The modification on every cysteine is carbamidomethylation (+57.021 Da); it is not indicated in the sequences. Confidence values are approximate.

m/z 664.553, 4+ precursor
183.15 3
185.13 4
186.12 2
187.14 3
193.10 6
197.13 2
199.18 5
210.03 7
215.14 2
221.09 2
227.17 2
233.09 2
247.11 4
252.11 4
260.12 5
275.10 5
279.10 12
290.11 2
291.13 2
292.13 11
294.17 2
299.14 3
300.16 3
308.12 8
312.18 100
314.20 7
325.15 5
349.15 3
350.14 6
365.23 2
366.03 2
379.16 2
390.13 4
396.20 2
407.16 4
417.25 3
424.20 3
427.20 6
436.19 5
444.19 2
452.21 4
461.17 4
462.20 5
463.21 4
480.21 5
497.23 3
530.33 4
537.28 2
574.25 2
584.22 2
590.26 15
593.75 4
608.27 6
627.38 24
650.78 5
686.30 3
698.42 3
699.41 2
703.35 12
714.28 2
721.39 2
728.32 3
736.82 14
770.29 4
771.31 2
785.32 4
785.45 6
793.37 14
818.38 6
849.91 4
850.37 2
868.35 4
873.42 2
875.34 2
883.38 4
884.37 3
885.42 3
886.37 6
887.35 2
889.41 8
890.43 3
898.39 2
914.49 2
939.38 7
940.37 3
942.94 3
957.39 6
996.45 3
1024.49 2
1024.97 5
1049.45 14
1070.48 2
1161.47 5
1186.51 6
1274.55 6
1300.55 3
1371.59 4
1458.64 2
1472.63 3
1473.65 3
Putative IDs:
- TASGYQYDAIIATNHCADLYDHR	firm
Modifications: only the fixed ones; Formula: C114H167N33O39S; Theoretical neutral mass: 2654.1820 Da; Intensity explained: 68%; Backbone bonds with an ion: 17 of 22; Neutral mass: 2654.183 Da; Order not shown by the fragments: T1-S3, G4-Y5, A12-T13, H22-R23
Explained peaks: y2 = 312.18 | y4 = 590.26 | y13 2+ = 793.37 | y12 2+ = 736.82 | y8 = 1049.45 | y5 = 703.35 | int. YD = 279.10 | int. YQ = 292.13 | y7 = 889.41 | int. SGY = 308.12 | b9-H2O = 939.38 | y3 = 427.20 | y9 = 1186.51 | b8 = 886.37 | int. GY-CO = 193.10 | b6 = 608.27 | b9 = 957.39 | int. YDA = 350.14 | y6 = 818.38 | b5 = 480.21 | b3 = 260.12 | b5-H2O = 462.20 | int. II-CO = 199.18 | int. SGYQ = 436.19 | y10 2+ = 650.78 | int. QYD = 407.16 | int. YDAI = 463.21 | int. AI = 185.13 | y9 2+ = 593.75 | y14 2+ = 849.91 | b8-H2O = 868.35 | a5 = 452.21 | int. NH = 252.11 | b4-H2O = 299.14 | b9-NH3 = 940.37 | y12-NH3 2+ = 728.32 | int. GYQ = 349.15 | y7 M+1 = 890.43 | int. DAI = 300.16 | y15 2+ = 885.42 | y16 2+ = 942.94 | int. ATNH = 424.20 | y10 = 1300.55 | y12 M+1 = 1473.65 | y12 = 1472.63 | b10 = 1070.48 | y2-H2O = 294.17 | int. GY = 221.09 | int. ASGY = 379.16 | int. II = 227.17 | int. SGY-H2O = 290.11

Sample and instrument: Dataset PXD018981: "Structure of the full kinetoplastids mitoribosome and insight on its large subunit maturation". Organisms in this study: Leishmania tarentolae and Trypanosoma cruzi cruzi. MS/MS acquired on Q Exactive.